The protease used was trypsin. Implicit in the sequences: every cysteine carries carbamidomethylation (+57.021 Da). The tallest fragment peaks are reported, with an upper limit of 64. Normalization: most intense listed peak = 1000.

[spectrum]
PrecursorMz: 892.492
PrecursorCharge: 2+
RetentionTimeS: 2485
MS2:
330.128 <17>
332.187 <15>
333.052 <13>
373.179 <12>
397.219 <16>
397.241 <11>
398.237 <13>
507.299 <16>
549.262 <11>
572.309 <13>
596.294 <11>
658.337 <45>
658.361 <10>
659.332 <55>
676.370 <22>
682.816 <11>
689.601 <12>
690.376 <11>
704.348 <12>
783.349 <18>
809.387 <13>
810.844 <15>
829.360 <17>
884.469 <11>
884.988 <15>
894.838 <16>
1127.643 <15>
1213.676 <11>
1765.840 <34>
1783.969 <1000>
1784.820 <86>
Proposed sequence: AEELKSPVILGVSEGAGK (leaning, 80%)
Neutral mass: 1782.969 Da
Assigned peaks: 1783.97 p; 658.34 b6; 330.13 b3; 332.19 y4; 704.35 y8; 1213.68 y13